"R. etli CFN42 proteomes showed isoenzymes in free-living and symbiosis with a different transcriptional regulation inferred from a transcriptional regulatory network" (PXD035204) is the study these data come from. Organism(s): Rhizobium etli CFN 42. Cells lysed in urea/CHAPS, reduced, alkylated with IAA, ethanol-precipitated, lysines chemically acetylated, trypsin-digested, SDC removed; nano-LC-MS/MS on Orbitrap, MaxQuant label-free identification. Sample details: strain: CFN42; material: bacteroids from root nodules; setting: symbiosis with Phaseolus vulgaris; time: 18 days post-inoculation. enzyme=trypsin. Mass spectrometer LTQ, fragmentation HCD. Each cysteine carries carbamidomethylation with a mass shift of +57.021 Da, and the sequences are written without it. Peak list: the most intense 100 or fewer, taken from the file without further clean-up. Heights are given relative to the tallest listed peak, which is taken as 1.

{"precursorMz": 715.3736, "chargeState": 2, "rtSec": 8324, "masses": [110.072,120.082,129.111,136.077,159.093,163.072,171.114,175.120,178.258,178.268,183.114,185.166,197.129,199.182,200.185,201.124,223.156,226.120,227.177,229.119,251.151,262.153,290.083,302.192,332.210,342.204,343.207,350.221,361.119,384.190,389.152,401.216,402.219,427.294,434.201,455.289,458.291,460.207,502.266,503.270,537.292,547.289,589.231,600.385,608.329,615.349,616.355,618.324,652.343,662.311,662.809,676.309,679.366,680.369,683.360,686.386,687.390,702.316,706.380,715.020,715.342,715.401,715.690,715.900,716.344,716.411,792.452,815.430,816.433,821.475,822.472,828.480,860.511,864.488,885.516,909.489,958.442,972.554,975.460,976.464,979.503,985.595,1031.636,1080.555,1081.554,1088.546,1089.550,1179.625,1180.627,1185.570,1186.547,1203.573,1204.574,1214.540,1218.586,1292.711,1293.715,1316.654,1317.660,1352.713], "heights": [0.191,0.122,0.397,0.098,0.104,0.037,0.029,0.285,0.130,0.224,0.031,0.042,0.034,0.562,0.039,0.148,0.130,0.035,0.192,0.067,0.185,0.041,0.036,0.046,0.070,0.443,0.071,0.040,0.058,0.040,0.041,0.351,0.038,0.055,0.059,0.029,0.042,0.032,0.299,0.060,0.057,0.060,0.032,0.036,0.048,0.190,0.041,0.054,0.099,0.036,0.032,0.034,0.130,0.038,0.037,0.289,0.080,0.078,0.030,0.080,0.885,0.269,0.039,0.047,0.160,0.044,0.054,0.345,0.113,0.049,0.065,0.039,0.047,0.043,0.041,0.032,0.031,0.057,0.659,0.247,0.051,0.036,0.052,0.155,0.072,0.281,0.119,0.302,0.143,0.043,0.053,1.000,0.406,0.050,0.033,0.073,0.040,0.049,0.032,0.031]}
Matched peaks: 1203.573 y10, 975.460 y8, 199.182 a2, 342.204 b3, 1204.574 y10 isotope, 401.216 y3, 815.430 y7, 502.266 y4, 686.386 y6, 175.120 y1, 1088.546 y9, 976.464 y8 isotope, 227.177 b2, 615.349 y5, 201.124 int(ID-CO), 1089.550 y9 isotope, 816.433 y7 isotope, 687.390 y6 isotope, 343.207 b3 isotope, 229.119 int(ID), 503.270 y4 isotope, 361.119 int(CEA), 427.294 a4, 1186.547 y10-NH3, 1316.654 y11, 1185.570 y10-H2O, 616.355 y5 isotope, 389.152 int(DLC), 384.190 y3-NH3, 200.185 a2 isotope, 402.219 y3 isotope, 290.083 int(CE), 1317.660 y11 isotope, 958.442 y8-NH3, 455.289 b4
ID: LIDLCEALTPER
Posterior probability: 99%
Elemental formula: C61H104N16O21S
Calculated mass: 1428.7283 Da
Precursor error: +3.1 ppm
Cleavages seen: 10 of 11
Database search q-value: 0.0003
Neutral mass: 1428.733 Da
Stretches of unproven order: P10-E11
Likely co-fragmented peptide: HLVTDMVLFAAGR (2+, m/z 715.39): 251.151 b2, 350.221 b3, 909.489 b8, 979.503 y9, 1080.555 y10, 1179.625 y11, 1292.711 y12